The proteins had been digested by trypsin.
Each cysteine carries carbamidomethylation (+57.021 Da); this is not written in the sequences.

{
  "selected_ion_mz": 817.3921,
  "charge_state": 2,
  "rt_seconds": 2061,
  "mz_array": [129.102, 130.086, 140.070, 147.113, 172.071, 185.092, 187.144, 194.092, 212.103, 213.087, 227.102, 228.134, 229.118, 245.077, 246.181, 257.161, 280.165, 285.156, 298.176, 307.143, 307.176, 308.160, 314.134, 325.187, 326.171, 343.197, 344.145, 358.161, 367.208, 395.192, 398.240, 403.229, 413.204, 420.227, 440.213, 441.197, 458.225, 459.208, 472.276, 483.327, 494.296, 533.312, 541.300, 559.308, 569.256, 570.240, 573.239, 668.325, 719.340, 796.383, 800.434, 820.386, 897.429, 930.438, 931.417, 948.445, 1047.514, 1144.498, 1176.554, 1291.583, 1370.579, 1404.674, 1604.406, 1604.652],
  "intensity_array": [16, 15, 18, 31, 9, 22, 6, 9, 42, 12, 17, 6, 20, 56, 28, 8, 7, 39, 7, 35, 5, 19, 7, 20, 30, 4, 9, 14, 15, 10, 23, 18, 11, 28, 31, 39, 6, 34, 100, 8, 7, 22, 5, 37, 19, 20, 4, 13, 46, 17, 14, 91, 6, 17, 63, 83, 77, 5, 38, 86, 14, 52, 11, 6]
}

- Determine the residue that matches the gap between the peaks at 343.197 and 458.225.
  Delta = 115.028; match: aspartate (D) (residue mass 115.027).

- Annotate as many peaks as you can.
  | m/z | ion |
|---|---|
| 147.113 | y1 +K |
| 246.181 | y2 +V |
| 472.276 | y4 +PE |
| 559.308 | y5 +S |
| 719.340 | y6 +C |
| 820.386 | y7 +T |
| 948.445 | y8 +Q |
| 1047.514 | y9 +V |
| 1176.554 | y10 +E |
| 1291.583 | y11 +D |
| 1404.674 | y12 +I |
| 343.197 | b3 +QTI |
| 458.225 | b4 +D |
| 129.102 | y1-18 |
| 130.086 | y1-17 |
| 541.300 | y5-18 |
| 930.438 | y8-18 |
| 931.417 | y8-17 |
| 212.103 | b2-18 |
| 213.087 | b2-17 |
| 325.187 | b3-18 |
| 326.171 | b3-17 |
| 440.213 | b4-18 |
| 441.197 | b4-17 |
| 569.256 | b5-18 |
| 570.240 | b5-17 |
| 668.325 | b6-18 |
| 796.383 | b7-18 |
| 897.429 | b8-18 |
| 1144.498 | b10-18 |
| 1370.579 | b12-18 |
| 185.092 | int SP |
| 227.102 | int PE |
| 228.134 | int VQ |
| 229.118 | int ID |
| 245.077 | int DE |
| 314.134 | int SPE |
| 344.145 | int DEV |
| 358.161 | int IDE |
| 413.204 | int SPEV |
| 459.208 | int TIDE |

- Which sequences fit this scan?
  QTIDEVQTCSPEVK
Confidence in the match: 99%

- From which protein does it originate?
  Rna-binding ras-gap sh3 binding protein related (A0A3Q0KDZ3), residues 198 to 211 (shared; other genes: 1).

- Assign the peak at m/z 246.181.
  m/z 246.181: y2, the last 2 residues (VK), charge 1+.

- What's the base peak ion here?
  m/z 472.276 corresponds to y4, i.e. the last 4 residues (PEVK), charge 1+.